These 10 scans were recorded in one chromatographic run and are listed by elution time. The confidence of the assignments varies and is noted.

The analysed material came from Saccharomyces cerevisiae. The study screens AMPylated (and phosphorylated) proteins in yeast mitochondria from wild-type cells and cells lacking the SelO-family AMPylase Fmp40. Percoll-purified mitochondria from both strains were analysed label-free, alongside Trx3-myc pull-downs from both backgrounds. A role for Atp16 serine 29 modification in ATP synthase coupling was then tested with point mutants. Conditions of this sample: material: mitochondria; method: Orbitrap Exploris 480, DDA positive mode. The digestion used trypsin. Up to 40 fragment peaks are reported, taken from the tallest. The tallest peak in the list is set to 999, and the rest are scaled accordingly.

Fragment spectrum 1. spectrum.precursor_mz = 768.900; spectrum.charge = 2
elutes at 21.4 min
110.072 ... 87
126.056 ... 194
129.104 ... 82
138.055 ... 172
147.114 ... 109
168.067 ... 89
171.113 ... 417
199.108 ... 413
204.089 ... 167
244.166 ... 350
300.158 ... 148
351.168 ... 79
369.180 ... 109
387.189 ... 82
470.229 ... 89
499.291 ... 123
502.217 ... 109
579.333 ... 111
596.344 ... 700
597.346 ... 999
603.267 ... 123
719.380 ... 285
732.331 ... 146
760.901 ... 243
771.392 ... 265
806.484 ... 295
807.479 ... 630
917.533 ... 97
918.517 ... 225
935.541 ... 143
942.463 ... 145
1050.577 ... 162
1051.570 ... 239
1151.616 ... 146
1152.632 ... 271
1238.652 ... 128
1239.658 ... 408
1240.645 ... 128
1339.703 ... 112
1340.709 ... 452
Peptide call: TPTSTDQPLPGPTPK [0.99]
Modified residues: none; Molecular formula: C67H109N17O24; Bond coverage: 9 of 14
Peak labels: 147.11 (y1); 244.17 (y2); 499.29 (y5); 596.34 (y6); 806.48 (y8); 199.11 (b2); 300.16 (b3); 387.19 (b4); 603.27 (b6); 129.10 (y1-H2O); 369.18 (b4-H2O); 470.23 (b5-H2O); 171.11 (a2); 502.22 (int PTSTD)

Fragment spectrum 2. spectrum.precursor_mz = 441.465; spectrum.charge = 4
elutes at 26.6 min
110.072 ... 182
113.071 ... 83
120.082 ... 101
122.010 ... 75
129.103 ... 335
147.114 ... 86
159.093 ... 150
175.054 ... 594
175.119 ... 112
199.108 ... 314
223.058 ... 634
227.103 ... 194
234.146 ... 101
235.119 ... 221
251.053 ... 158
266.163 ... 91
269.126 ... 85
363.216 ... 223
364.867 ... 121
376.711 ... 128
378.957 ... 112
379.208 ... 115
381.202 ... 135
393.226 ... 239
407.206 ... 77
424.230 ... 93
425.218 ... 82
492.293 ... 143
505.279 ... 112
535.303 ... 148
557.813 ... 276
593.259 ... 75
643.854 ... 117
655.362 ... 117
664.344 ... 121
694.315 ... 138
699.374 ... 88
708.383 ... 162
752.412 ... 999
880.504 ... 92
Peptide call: TC[+45.9877]PETAPHKPYVAFR [0.99]
Modified residues: methylthio (MMTS) blocking on C2; Molecular formula: C79H119N21O21S2; Bond coverage: 10 of 14
Peak labels: 175.12 (y1); 393.23 (y3); 492.29 (y4); 655.36 (y5); 752.41 (y6); 376.71 (y6++); 880.50 (y7); 557.81 (y9++); 643.85 (y11++); 708.38 (y12++); 378.96 (y13++++); 251.05 (b2); 699.37 (y12-H2O++); 223.06 (a2); 199.11 (int PE-CO); 227.10 (int PE); 235.12 (int PH); 266.16 (int HK); 363.22 (int PHK); 407.21 (int TAPH); 110.07 (immonium H); 120.08 (immonium F); 379.21 (y13++++ isotope)

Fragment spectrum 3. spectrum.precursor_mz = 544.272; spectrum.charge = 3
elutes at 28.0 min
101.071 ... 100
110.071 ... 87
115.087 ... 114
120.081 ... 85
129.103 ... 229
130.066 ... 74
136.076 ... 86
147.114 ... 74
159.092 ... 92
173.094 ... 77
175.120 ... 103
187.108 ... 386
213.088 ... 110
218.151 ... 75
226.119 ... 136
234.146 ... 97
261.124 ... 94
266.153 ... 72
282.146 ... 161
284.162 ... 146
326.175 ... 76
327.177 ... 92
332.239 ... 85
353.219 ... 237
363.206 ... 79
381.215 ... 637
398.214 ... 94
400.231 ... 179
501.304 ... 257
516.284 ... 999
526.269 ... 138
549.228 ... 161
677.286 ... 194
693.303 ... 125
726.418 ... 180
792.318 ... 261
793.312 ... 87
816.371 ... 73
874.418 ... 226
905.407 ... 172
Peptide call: KISTAPQLDQC[+45.9877]PQR [0.99]
Modified residues: methylthio (MMTS) blocking on C11; Molecular formula: C67H115N21O22S2; Bond coverage: 7 of 13
Peak labels: 175.12 (y1); 400.23 (y3); 549.23 (y4); 677.29 (y5); 792.32 (y6); 905.41 (y7); 501.30 (b5); 726.42 (b7); 101.07 (immonium Q)

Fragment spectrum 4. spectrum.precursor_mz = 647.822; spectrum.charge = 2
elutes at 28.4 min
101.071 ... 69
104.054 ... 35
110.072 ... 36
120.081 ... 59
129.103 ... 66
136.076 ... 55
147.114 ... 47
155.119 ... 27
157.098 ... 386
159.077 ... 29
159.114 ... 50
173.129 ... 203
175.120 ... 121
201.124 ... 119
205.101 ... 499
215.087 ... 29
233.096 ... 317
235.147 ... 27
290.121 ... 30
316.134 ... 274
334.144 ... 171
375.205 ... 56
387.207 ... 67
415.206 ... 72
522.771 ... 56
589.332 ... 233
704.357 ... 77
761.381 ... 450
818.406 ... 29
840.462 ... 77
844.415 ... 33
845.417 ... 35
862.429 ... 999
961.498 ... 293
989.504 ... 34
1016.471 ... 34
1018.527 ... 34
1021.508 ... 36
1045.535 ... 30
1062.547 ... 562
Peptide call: TMGALSVTWNSK [0.75]
Peak labels: 147.11 (y1); 1062.55 (y10); 233.10 (b2); 290.12 (b3); 761.38 (b8); 129.10 (y1-H2O); 1045.54 (y10-NH3); 522.77 (y10-H2O++); 215.09 (b2-H2O); 205.10 (a2); 387.21 (int VTW); 104.05 (immonium M)

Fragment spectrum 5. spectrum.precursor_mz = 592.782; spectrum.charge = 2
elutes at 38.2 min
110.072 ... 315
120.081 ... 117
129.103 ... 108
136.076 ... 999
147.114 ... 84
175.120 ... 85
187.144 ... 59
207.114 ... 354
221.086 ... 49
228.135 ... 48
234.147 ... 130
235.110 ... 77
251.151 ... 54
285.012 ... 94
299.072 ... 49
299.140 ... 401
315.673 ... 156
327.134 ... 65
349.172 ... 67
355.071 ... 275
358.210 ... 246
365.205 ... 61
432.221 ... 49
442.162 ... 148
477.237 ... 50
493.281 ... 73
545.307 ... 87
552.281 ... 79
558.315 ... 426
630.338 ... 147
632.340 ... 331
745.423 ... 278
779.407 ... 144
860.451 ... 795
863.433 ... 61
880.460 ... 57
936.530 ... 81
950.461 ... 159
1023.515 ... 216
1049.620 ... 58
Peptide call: SFSGDVSFPGGK [0.90]
Modified residues: none; Molecular formula: C53H77N13O18; Bond coverage: 4 of 11
Peak labels: 147.11 (y1); 358.21 (y4); 863.43 (y9); 432.22 (y9++); 950.46 (y10); 235.11 (b2); 129.10 (y1-H2O); 207.11 (a2); 120.08 (immonium F)
Another precursor seems to contribute: HLIEHVLGPNGLLHTK (3+), giving 251.15 (b2); 493.28 (b4); 630.34 (b5); 936.53 (y9); 1049.62 (y10)

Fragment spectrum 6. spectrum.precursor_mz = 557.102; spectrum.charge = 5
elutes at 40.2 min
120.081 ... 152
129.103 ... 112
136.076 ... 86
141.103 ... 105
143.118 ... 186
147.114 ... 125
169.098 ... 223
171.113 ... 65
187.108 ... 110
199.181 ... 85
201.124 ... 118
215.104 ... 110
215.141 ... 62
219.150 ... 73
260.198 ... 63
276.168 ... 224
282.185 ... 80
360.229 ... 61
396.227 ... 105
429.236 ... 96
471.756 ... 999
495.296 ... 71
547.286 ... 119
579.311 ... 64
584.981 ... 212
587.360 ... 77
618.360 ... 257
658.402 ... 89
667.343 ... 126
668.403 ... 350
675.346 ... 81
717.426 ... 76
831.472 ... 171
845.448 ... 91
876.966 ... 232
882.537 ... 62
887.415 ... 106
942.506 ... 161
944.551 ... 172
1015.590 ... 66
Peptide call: VFLLNAVASNPNTTQHHHTIASPALK [0.60]
Peak labels: 147.11 (y1); 260.20 (y2); 876.97 (y16++); 584.98 (y16+++); 360.23 (b3); 587.36 (b5); 658.40 (b6); 129.10 (y1-H2O); 845.45 (b16-H2O++); 219.15 (a2); 282.19 (int PAL); 120.08 (immonium F)

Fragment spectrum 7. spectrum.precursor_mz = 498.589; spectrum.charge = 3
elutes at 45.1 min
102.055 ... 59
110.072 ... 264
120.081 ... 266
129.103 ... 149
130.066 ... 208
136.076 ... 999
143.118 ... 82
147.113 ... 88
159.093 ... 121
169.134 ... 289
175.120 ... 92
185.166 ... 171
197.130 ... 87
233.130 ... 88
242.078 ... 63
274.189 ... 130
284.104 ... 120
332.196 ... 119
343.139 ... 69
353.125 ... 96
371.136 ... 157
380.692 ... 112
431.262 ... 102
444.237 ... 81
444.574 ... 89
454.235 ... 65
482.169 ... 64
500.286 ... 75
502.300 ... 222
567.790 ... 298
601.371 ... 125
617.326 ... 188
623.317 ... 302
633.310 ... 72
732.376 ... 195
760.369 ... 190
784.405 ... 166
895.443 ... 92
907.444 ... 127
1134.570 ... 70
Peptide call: YPVGGIFHGYEVR [0.99]
Modified residues: none; Molecular formula: C71H100N18O18; Bond coverage: 8 of 12
Peak labels: 175.12 (y1); 274.19 (y2); 623.32 (y5); 380.69 (y6++); 907.44 (y7); 1134.57 (y10); 567.79 (y10++); 617.33 (y11++); 444.24 (y12+++); 233.13 (a2); 332.20 (a3); 169.13 (int PV-CO); 197.13 (int PV); 102.06 (immonium E); 110.07 (immonium H); 120.08 (immonium F); 136.08 (immonium Y); 444.57 (y12+++ isotope)

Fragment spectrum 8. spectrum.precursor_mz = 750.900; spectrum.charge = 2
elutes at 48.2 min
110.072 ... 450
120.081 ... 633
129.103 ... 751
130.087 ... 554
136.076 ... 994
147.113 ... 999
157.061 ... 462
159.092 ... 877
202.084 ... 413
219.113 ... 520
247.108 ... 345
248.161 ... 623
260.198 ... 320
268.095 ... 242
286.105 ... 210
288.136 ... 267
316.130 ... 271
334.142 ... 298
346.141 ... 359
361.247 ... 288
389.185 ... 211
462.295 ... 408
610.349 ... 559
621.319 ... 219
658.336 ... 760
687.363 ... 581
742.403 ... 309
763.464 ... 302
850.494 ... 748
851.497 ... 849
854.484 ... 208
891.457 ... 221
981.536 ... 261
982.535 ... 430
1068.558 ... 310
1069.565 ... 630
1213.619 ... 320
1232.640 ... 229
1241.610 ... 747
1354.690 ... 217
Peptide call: RPVAWPFGSNELK [0.90]
Modified residues: none; Molecular formula: C70H105N19O18; Bond coverage: 4 of 12
Peak labels: 147.11 (y1); 260.20 (y2); 891.46 (y8); 610.35 (b5); 854.48 (b7); 1241.61 (b11); 621.32 (b11++); 1354.69 (b12); 129.10 (y1-H2O); 130.09 (y1-NH3); 1213.62 (a11); 742.40 (parent-NH3++); 389.19 (int PFGS); 120.08 (immonium F); 159.09 (immonium W)

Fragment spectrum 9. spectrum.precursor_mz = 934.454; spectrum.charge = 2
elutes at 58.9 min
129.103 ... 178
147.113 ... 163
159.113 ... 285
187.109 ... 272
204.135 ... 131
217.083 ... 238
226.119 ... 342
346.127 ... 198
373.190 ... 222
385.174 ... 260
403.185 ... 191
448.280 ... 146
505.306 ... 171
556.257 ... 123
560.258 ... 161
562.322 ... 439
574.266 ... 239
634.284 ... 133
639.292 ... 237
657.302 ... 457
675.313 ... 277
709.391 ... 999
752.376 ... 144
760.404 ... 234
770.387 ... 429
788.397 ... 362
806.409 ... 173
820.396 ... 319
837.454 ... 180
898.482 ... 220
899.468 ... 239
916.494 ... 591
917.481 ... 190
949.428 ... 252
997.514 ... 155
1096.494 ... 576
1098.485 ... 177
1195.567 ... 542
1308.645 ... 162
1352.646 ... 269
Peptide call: ITTDEIVFESVSEEGGR [0.90]
Modified residues: none; Molecular formula: C79H126N20O32; Bond coverage: 5 of 16
Peak labels: 634.28 (y6); 949.43 (y9); 1096.49 (y10); 1195.57 (y11); 1308.65 (y12); 560.26 (b5)

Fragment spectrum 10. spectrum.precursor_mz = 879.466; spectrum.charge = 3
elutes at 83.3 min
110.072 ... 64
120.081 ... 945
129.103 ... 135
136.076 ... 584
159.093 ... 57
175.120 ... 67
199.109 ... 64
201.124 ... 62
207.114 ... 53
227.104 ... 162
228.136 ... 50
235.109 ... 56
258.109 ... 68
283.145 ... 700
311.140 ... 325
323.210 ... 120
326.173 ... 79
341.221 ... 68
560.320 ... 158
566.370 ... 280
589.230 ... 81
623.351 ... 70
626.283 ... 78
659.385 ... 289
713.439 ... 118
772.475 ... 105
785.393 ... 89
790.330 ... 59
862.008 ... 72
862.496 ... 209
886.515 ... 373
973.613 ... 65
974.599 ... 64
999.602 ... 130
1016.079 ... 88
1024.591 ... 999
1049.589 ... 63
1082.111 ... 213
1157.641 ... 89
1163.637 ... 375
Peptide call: FYYDPVERPGVSNLINIVSGIQR [0.90]
Modified residues: none; Molecular formula: C120H186N32O35; Bond coverage: 10 of 22
Peak labels: 175.12 (y1); 560.32 (y5); 659.39 (y6); 772.48 (y7); 886.52 (y8); 999.60 (y9); 862.01 (y16++); 1024.59 (y19++); 1082.11 (y20++); 1163.64 (y21++); 311.14 (b2); 589.23 (b4); 1016.08 (y19-NH3++); 283.15 (a2); 228.14 (int NL); 326.17 (int PVE); 341.22 (int NLI); 120.08 (immonium F); 136.08 (immonium Y)